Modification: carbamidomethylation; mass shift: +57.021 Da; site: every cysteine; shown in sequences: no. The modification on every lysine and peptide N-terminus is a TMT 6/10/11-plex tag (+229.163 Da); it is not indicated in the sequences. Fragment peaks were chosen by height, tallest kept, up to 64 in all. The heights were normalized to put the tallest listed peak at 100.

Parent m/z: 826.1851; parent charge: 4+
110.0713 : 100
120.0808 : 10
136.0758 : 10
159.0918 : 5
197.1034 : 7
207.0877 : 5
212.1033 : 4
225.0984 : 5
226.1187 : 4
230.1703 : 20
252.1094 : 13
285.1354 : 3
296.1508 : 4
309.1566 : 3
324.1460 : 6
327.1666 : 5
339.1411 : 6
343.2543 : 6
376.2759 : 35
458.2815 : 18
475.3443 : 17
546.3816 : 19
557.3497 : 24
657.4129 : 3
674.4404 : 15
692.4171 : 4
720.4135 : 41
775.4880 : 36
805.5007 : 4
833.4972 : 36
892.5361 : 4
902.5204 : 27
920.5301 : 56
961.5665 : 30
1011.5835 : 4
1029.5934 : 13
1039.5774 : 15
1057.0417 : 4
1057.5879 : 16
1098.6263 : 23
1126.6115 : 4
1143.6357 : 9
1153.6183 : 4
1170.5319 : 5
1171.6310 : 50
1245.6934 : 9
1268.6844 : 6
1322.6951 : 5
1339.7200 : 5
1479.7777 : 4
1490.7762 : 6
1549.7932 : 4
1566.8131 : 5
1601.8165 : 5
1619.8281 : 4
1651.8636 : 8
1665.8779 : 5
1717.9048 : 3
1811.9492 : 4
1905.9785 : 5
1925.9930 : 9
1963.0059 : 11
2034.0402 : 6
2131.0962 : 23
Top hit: LDVYLSHNPAGTSVQNMFHWTQAVK
Reliability: 0.99
PTMs: only the fixed ones
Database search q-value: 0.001
Protein match: Gastric triacylglycerol lipase (LIPF, P07098)
Species: Homo sapiens
Measured neutral mass: 3300.711 Da
Order taken from the database: T12-S13, V14-Q15
Ion assignments: y(1) +K 376.2759, y(2) +V 475.3443, y(3) +A 546.3816, y(4) +Q 674.4404, y(5) +T 775.4880, y(6) +W 961.5665, y(7) +H 1098.6263, y(8) +F 1245.6934, y(10) +NM 1490.7762, y(12) +VQ 1717.9048, y(14) +TS 1905.9785, y(15) +G 1963.0059, y(16) +A 2034.0402, y(17) +P 2131.0962, b(1) +L 343.2543, b(2) +D 458.2815, b(3) +V 557.3497, b(4) +Y 720.4135, b(5) +L 833.4972, b(6) +S 920.5301, b(7) +H 1057.5879, b(8) +N 1171.6310, b(9) +P 1268.6844, b(10) +A 1339.7200, b(15) 1811.9492, b(16) +N 1925.9930, y(4)-NH3 657.4129, y(11)-NH3 1601.8165, y(17)-H2O²⁺ 1057.0417, b(6)-H2O 902.5204, b(7)-H2O 1039.5774, b(8)-H2O 1153.6183, b(10)-NH3 1322.6951, b(12)-H2O 1479.7777, b(13)-H2O 1566.8131, b(14)-H2O 1665.8779, a(4) 692.4171, a(5) 805.5007, a(6) 892.5361, a(7) 1029.5934, a(8) 1143.6357, internal-SH-CO 197.1034, internal-SH-H2O 207.0877, internal-NP 212.1033, internal-SH 225.0984, internal-PAG 226.1187, internal-HN 252.1094, internal-FH 285.1354, internal-HW-CO 296.1508, internal-HW 324.1460, internal-PAGT 327.1666, internal-SHN 339.1411, imm H 110.0713, imm F 120.0808, imm Y 136.0758, imm W 159.0918, whole tag 230.1703

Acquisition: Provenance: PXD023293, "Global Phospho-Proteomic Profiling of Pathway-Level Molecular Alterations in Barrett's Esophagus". The sample derives from Homo sapiens. Sample conditions: material: esophageal biopsy; multiplexed: Barrett's esophagus, paired adjacent normal and non-Barrett's control biopsies. Digestion was done with trypsin. Mass spectrometer: Q Exactive HF-X. The software merged each recognised isotope cluster into one peak at charge 1.